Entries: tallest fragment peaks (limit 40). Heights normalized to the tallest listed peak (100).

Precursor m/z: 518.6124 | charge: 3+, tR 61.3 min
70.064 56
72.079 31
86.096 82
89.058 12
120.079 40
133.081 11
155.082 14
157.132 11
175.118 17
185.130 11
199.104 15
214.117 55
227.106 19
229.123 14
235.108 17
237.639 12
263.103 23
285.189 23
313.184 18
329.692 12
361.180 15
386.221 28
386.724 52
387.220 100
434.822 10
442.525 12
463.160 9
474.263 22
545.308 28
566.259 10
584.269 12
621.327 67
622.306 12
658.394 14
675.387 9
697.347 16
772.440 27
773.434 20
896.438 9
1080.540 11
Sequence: GGVVPGAGATEIAIADR
Reliability: very likely, 90%
Monoisotopic mass: 1552.8209 Da | Precursor mass error: -3.6 ppm | Cleavages seen: 7 of 16 | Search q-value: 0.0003 | Precursor neutral mass: 1552.815 Da
Fragment annotation: immonium L/I (86.10), y(13)^2 (621.33), immonium P (70.06), b(3) (214.12), immonium V (72.08), y(5) (545.31), a(4) (285.19), y(4) (474.26), b(4) (313.18), y(1) (175.12), y(3) (361.18), y(4)-NH3^2 (229.12), y(6) (658.39), int PG (155.08), y(4)^2 (237.64), y(6)^2 (329.69), b(11) (896.44)

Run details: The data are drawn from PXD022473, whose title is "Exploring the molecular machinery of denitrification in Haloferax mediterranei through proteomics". The sample was sourced from Haloferax mediterranei ATCC 33500. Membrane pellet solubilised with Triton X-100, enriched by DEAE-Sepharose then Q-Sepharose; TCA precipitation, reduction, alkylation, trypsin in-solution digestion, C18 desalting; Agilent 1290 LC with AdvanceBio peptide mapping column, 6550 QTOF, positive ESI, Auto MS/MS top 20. Conditions of this sample: strain: R-4 (ATCC 33500); material: membrane fraction (detergent micelles); genotype: wild type; treatment: anaerobic with 50 mM nitrate (denitrifying); time: 6 days anaerobic incubation; medium: 20% salt water with 0.5% yeast extract; extract: Triton X-100 solubilised membrane proteins; method: reversed-phase peptide LC, positive ESI QTOF, Auto MS/MS. The peptides result from digestion with trypsin. Fragmentation was done with CID.